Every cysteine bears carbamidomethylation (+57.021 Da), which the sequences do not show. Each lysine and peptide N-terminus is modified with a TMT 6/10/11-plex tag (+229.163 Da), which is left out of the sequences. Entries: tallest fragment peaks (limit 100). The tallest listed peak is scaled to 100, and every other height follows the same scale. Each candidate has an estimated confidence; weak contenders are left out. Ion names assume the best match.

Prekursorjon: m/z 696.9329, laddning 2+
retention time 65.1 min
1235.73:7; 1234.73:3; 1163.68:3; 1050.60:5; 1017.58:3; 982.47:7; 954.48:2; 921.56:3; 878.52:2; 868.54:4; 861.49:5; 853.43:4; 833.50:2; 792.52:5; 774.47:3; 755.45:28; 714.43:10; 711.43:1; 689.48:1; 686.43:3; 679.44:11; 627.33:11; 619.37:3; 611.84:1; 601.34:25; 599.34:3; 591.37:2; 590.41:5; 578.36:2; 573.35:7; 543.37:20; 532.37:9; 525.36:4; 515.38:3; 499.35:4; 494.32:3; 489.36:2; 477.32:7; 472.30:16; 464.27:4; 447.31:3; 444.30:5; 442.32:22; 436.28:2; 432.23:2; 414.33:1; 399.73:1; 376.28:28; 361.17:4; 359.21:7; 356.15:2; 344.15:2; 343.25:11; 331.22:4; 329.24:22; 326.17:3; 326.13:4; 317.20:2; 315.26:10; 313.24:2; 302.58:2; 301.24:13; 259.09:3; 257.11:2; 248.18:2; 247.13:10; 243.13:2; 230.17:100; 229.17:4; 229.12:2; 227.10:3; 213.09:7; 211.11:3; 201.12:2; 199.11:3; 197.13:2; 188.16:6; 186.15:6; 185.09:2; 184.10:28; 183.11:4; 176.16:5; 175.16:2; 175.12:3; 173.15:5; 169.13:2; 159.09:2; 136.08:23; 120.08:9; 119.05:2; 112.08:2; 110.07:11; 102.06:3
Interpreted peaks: 376.28 -> y1 +K; 532.37 -> y2 +R; 792.52 -> y4 +FL; 921.56 -> y5 +E; 1050.60 -> y6 +E; 343.25 -> b1 +L; 472.30 -> b2 +E; 601.34 -> b3 +E; 861.49 -> b5 +FL; 1017.58 -> b6 +R; 315.26 -> a1; 444.30 -> a2; 573.35 -> a3; 833.50 -> a5; 102.06 -> immonium E; 120.08 -> immonium F; 230.17 -> cleaved tag
Ranking:
  LEEFLRK, 0.40
  IEEFIRK, 0.40
These differ only by I and L, which have the same mass.

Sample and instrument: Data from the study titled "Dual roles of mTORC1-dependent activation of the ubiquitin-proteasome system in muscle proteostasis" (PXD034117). Species of origin: Mus musculus. Cleaved with trypsin. Instrument of acquisition: Q Exactive HF.